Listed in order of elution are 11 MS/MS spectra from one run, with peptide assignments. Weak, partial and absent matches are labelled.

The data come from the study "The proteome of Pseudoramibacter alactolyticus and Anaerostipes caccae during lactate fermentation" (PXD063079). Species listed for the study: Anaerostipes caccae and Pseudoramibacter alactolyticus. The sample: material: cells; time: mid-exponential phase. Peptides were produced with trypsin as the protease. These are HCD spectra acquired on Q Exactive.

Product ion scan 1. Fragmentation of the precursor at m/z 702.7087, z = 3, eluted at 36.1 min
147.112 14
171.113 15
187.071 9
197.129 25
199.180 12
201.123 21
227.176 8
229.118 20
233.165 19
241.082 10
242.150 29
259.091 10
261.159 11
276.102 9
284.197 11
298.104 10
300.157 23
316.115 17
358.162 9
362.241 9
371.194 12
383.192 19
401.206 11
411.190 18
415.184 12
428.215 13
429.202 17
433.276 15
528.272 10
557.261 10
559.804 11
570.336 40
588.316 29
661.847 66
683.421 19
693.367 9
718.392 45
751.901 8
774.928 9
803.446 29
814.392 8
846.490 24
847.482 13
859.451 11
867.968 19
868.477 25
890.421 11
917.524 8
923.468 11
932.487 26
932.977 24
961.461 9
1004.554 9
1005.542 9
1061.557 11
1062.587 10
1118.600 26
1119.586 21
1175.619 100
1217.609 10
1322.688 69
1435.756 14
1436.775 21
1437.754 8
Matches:
- AAVEEGIIFGGGSAYIHASKK via the M+1 peak (confidence 0.99)
Protein: Chaperonin GroEL (groL, B0MGN8); Residues: 403-423; Protein's organism: Anaerostipes caccae
Peak identities:
y1: 147.11
internal AV: 171.11
internal EG: 187.07
internal II-CO: 199.18
internal VE-CO: 201.12
internal II: 227.18
internal VE: 229.12
internal IF-CO: 233.17
internal EE-H2O: 241.08
b3: 242.15
internal EE: 259.09
internal IF: 261.16
internal GII: 284.20
internal EEG-H2O: 298.10
internal AVE: 300.16
internal EEG: 316.12
internal VEE: 358.16
y3: 362.24
b4: 371.19
internal VEEG: 415.18
internal AVEE: 429.20
y4: 433.28
b6: 557.26
y11^2: 559.80
y5: 570.34
y12^2: 588.32
y13^2: 661.85
y6: 683.42
y14^2: 718.39
y15^2: 774.93
y16^2: 803.45
y7: 846.49
y17-NH3^2: 859.45
y17^2: 867.97
y17^2 isotope: 868.48
y8: 917.52
y18-H2O^2: 923.47
y18^2: 932.49
y9: 1004.55
y11: 1118.60
y12: 1175.62
y13: 1322.69
y14: 1435.76

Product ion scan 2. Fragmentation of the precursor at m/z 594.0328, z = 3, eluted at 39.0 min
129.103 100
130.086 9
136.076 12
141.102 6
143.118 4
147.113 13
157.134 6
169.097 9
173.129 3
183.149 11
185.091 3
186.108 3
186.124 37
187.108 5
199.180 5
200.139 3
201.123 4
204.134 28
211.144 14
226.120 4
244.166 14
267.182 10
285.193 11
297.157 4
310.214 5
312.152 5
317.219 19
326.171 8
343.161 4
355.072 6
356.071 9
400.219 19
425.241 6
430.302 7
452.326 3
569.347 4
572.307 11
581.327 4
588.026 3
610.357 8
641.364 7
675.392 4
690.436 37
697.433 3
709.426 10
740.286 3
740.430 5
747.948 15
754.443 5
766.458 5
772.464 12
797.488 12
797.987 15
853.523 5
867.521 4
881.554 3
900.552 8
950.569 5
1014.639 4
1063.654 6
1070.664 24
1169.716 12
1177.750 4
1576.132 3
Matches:
- GKVDPLVGLKENVILGK via the M+1 peak (confidence 0.99)
Protein: DNA-directed RNA polymerase subunit beta' (rpoC, B0MHE6); Residues: 1143-1159; Protein's organism: Anaerostipes caccae
Peak identities:
y1-H2O: 129.10
y1-NH3: 130.09
y1: 147.11
b2-NH3: 169.10
internal PL-CO: 183.15
b2: 186.12
y2-NH3: 187.11
y2: 204.13
internal PL: 211.14
b3-H2O: 267.18
b3: 285.19
internal PLV: 310.21
y3: 317.22
internal DPL: 326.17
internal ENV: 343.16
b4: 400.22
internal VDPL: 425.24
y4: 430.30
precursor-NH3^3: 588.03
b6: 610.36
b13^2: 675.39
y13^2: 690.44
b7: 709.43
y14^2: 747.95
y7-H2O: 754.44
y7: 772.46
y15^2: 797.49
y15^2 isotope: 797.99
y8: 900.55
y10: 1070.66
y11: 1169.72

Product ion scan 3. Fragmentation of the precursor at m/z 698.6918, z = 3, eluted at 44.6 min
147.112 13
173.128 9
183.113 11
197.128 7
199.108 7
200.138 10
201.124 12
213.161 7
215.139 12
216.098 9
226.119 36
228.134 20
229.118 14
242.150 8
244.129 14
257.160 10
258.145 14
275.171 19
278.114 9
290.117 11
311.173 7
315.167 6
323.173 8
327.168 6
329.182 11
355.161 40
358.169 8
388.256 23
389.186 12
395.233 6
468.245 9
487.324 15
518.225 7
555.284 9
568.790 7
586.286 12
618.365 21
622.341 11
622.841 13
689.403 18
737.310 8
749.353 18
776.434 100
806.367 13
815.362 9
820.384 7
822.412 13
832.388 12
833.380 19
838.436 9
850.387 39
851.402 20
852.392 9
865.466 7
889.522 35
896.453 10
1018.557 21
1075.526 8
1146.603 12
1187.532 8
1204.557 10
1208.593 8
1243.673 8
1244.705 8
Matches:
- IDDKNYTPQEISAMVLQK via the M+1 peak (confidence 0.99)
Protein: Chaperone protein DnaK (dnaK, B0ME07); Residues: 81-98; Protein's organism: Anaerostipes caccae
Peak identities:
y1: 147.11
internal TP: 199.11
a2: 201.12
internal VL: 213.16
internal PQ: 226.12
b2: 229.12
internal LQ: 242.15
internal DK: 244.13
y2-H2O: 257.16
y2-NH3: 258.15
y2: 275.17
internal NY: 278.11
internal SAM: 290.12
internal TPQ: 327.17
internal PQE: 355.16
y3: 388.26
internal SAMV: 389.19
internal PQEI: 468.25
y4: 487.32
b5: 586.29
y5: 618.37
y11^2: 622.34
y11^2 isotope: 622.84
y6: 689.40
b6: 749.35
y7: 776.43
b7-H2O: 832.39
b7-NH3: 833.38
b7: 850.39
y8: 889.52
y9: 1018.56
b9: 1075.53
y10: 1146.60
b10-NH3: 1187.53
b10: 1204.56
y11: 1243.67

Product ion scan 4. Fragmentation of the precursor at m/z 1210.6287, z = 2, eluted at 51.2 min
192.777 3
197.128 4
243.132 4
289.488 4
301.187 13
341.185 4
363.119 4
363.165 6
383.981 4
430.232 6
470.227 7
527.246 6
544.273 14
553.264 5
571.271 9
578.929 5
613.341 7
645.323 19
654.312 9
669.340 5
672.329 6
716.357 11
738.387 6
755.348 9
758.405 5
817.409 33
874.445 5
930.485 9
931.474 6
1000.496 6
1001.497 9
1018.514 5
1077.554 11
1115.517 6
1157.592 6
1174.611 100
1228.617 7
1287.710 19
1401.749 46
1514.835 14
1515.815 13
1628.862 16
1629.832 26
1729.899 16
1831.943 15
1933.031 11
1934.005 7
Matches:
- ELSSATTTNINLPFITATNEGPK via the M+1 peak (confidence 0.99)
Protein: Chaperone protein DnaK (dnaK, B0ME07); Residues: 243-265; Protein's organism: Anaerostipes caccae
Peak identities:
b2: 243.13
y3: 301.19
y4: 430.23
b5-H2O: 470.23
y5-NH3: 527.25
y5: 544.27
b6-H2O: 571.27
y6: 645.32
b7-H2O: 672.33
y7: 716.36
y8: 817.41
y9: 930.49
b10-H2O: 1000.50
b10-NH3: 1001.50
b10: 1018.51
y10: 1077.55
b11-NH3: 1115.52
y11-NH3: 1157.59
y11: 1174.61
b12-NH3: 1228.62
y12: 1287.71
y13: 1401.75
y14: 1514.84
y15: 1628.86
y16: 1729.90

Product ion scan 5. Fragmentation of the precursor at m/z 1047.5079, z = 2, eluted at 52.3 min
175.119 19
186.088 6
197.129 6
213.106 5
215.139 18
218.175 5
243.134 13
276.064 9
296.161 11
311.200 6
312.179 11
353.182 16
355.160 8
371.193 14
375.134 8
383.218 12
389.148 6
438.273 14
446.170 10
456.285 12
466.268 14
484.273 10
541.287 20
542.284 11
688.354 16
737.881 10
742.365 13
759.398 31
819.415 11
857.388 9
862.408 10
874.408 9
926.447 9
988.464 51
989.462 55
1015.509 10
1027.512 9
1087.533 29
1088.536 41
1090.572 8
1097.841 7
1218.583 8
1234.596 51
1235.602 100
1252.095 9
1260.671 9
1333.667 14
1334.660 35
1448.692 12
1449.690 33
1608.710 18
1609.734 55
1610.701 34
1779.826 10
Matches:
- ELAGLC[+57.0215]DVFVNDAFGTAHR via the M+2 peak (confidence 0.99)
Protein: Phosphoglycerate kinase (pgk, B0MGD2); Residues: 136-154; Protein's organism: Anaerostipes caccae
Peak identities:
y1: 175.12
a2: 215.14
b2: 243.13
internal C[+57.0215]D: 276.06
b3-H2O: 296.16
y2: 312.18
b4-H2O: 353.18
b4: 371.19
internal C[+57.0215]DV: 375.13
y3: 383.22
internal LC[+57.0215]D: 389.15
internal GLC[+57.0215]D: 446.17
a5: 456.29
b5-H2O: 466.27
b5: 484.27
y5: 541.29
y6: 688.35
y7-NH3: 742.37
y7: 759.40
y8-NH3: 857.39
y8: 874.41
y9: 988.46
y9 isotope: 989.46
y10: 1087.53
y10 isotope: 1088.54
b11: 1218.58
y11: 1234.60
y11 isotope: 1235.60
y12: 1333.67
y12 isotope: 1334.66
y13: 1448.69
y13 isotope: 1449.69

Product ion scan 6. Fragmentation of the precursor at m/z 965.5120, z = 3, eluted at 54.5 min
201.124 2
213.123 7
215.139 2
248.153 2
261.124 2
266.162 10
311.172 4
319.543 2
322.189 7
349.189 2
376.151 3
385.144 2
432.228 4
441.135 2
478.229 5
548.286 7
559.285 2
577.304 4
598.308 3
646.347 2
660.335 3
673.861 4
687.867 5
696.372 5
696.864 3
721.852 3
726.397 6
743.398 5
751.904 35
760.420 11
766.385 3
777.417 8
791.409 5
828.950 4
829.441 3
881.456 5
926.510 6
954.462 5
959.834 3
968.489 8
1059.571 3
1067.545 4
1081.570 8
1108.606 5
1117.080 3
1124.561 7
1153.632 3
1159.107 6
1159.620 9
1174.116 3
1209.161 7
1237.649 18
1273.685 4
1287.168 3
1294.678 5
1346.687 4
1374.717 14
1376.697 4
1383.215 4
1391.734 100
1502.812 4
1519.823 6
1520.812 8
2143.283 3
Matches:
- KGYEVTVFEALHKPGGVLSYGIPEFR via the M+1 peak (confidence 0.99)
Protein: Glutamate synthase (NADPH), homotetrameric (gltA, B0MGB5); Residues: 162-187; Protein's organism: Anaerostipes caccae
Peak identities:
internal VT: 201.12
internal HK: 266.16
internal PGGV: 311.17
y2: 322.19
b3: 349.19
y7-H2O^2: 432.23
b4: 478.23
y4: 548.29
b5-H2O: 559.29
b5: 577.30
b6-H2O: 660.34
b12^2: 687.87
y13^2: 696.37
b13-NH3^2: 743.40
b13^2: 751.90
y14^2: 760.42
b7: 777.42
b15^2: 828.95
y7: 881.46
y8: 968.49
y9: 1081.57
y20^2: 1108.61
b21^2: 1117.08
b10: 1124.56
y21^2: 1159.11
b11: 1237.65
y12: 1294.68
b12: 1374.72
y25^2: 1383.22
y13: 1391.73
b13: 1502.81
y14: 1519.82

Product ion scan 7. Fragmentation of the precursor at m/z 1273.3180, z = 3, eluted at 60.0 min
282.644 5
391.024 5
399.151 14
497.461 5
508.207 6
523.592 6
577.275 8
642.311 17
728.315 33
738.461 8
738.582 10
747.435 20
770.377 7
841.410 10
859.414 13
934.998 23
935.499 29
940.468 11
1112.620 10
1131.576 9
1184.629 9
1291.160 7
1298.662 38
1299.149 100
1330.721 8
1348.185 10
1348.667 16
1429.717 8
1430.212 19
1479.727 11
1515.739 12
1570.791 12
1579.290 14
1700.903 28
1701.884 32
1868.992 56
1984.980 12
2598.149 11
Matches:
- N[+0.9840]GSITSVQAVYVPADDLTDPAPATTFAHLDATTVLSR via the M+2 peak (confidence 0.55)
- NGSITSVQ[+0.9840]AVYVPADDLTDPAPATTFAHLDATTVLSR via the M+2 peak (confidence 0.20)
- NGSITSVQAVYVPADDLTDPAPATTFAHLDATTVLSR via the M+3 peak (confidence 0.15)
Peak identities, taking the likeliest candidate:
internal PADD: 399.15
b7-H2O: 642.31
y7: 747.44
b8-H2O: 770.38
b9-H2O: 841.41
b9: 859.41
y18^2: 935.00
y18^2 isotope: 935.50
b10-H2O: 940.47
y10: 1112.62
y25^2: 1298.66
y12: 1330.72
y26^2: 1348.19
y27^2: 1429.72
y27^2 isotope: 1430.21
y16: 1700.90
y18: 1868.99

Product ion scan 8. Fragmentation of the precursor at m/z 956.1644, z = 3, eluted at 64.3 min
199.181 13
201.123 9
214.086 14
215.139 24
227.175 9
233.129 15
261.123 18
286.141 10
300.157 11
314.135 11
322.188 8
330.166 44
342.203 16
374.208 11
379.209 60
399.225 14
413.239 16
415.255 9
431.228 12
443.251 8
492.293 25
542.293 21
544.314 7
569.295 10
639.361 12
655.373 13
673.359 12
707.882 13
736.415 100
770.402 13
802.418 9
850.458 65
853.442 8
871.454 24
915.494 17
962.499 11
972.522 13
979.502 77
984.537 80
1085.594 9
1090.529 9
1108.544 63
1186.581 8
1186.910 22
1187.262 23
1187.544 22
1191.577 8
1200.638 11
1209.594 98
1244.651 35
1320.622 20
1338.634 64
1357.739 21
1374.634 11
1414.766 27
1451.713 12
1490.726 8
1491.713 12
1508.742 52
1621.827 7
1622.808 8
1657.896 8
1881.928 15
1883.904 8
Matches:
- TLDIGGDKALPYLGLETEENPFLGFR via the M+1 peak (confidence 0.99)
Protein: Phosphoenolpyruvate-protein phosphotransferase (ptsP, B0MJA7); Residues: 331-356; Protein's organism: Anaerostipes caccae
Peak identities:
b2: 215.14
internal PY-CO: 233.13
internal PY: 261.12
internal DIG: 286.14
internal GLE: 300.16
y2: 322.19
b3: 330.17
internal LDI: 342.20
internal LPY: 374.21
y3: 379.21
internal LDIG: 399.23
internal LGLE: 413.24
a4: 415.26
internal PYLG: 431.23
b4: 443.25
y4: 492.29
internal PYLGL: 544.31
y5: 639.36
internal PYLGLE: 673.36
b14^2: 707.88
y6: 736.42
y14-H2O^2: 802.42
y7: 850.46
b9-H2O: 853.44
b9: 871.45
y8: 979.50
b10: 984.54
y9-H2O: 1090.53
y9: 1108.54
y10-H2O: 1191.58
y10: 1209.59
b12: 1244.65
y11-H2O: 1320.62
y11: 1338.63
b13: 1357.74
b14: 1414.77
y12: 1451.71
y13-H2O: 1490.73
y13-NH3: 1491.71
y13: 1508.74
y14: 1621.83
y16: 1881.93

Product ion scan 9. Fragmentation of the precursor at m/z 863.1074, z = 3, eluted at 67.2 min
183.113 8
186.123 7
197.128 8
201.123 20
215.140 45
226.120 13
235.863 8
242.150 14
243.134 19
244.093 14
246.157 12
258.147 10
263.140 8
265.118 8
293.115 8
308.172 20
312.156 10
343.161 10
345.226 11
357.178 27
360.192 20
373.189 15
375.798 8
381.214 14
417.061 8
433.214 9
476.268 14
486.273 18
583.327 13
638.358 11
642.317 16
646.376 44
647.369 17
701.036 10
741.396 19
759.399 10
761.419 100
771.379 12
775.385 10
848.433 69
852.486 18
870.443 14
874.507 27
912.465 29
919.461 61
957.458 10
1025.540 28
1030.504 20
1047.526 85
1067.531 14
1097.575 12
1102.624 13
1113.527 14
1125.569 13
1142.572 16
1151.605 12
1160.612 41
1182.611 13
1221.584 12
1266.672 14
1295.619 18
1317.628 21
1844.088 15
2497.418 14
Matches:
- IENVEGVENIESIIQASDGIMVAR via the M+1 peak (confidence 0.65)
- IENVEGVEN[+0.9840]IESIIQASDGIMVAR (confidence 0.25)
Protein: Pyruvate kinase (pyk, B0M9Z8); Residues: 228-251; Protein's organism: Anaerostipes caccae
Peak identities, taking the likeliest candidate:
a2: 215.14
b2: 243.13
y2: 246.16
internal ENV: 343.16
y3: 345.23
b3: 357.18
y4: 476.27
b6: 642.32
y6: 646.38
y8: 848.43
y9: 919.46
y10-NH3: 1030.50
y10: 1047.53
y11: 1160.61
b12-H2O: 1295.62

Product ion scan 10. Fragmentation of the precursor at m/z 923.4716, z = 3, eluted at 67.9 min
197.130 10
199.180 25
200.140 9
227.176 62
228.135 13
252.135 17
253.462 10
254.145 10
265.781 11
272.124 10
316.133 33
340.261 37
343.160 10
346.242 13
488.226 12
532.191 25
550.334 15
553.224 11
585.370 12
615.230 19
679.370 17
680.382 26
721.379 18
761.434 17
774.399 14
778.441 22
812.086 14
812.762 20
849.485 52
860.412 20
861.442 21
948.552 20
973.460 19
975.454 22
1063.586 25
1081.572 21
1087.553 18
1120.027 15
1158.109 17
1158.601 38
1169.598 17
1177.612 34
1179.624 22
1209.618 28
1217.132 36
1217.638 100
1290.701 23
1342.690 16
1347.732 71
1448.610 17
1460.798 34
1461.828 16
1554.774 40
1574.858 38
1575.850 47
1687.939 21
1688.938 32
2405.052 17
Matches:
- VSM[+15.9949]PGMMDTILNLGLNDVAVEGFAKK via the M+2 peak (confidence 0.98)
Protein: Pyruvate, phosphate dikinase (ppdK, B0MAG9); Residues: 98-123; Protein's organism: Anaerostipes caccae
Peak identities:
b3-H2O: 316.13
internal LND: 343.16
y3: 346.24
b5: 488.23
internal PGMMD: 532.19
y5: 550.33
y6: 679.37
y7-NH3: 761.43
y7: 778.44
y8: 849.49
y9: 948.55
y10: 1063.59
y11: 1177.61
y23^2: 1217.13
y23^2 isotope: 1217.64
y12: 1290.70
y13: 1347.73
y14: 1460.80
y15: 1574.86
y15 isotope: 1575.85
y16: 1687.94
y16 isotope: 1688.94

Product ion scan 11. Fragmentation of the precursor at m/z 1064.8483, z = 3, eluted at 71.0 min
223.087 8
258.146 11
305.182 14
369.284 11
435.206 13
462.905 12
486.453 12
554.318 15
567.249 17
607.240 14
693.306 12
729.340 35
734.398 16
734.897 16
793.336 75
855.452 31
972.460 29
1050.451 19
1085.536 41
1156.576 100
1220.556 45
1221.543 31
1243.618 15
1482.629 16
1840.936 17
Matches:
- LREGGC[+57.0215]LADIAPTLIEMMGLEQPEDM[+15.9949]TGK via the M+1 peak (confidence 0.85)
- another sequence or form (confidence 0.15)
Protein: 2,3-bisphosphoglycerate-independent phosphoglycerate mutase (gpmI, B0MGC9); Residues: 487-515; Protein's organism: Anaerostipes caccae
Peak identities:
y3: 305.18
internal PTLIE: 554.32
y5: 567.25
y7-CH4SO: 729.34
b14^2: 734.40
b14^2 isotope: 734.90
y7: 793.34
b16^2: 855.45
b9: 972.46
y9: 1050.45
b10: 1085.54
b11: 1156.58
y11: 1220.56
y13: 1482.63
b17: 1840.94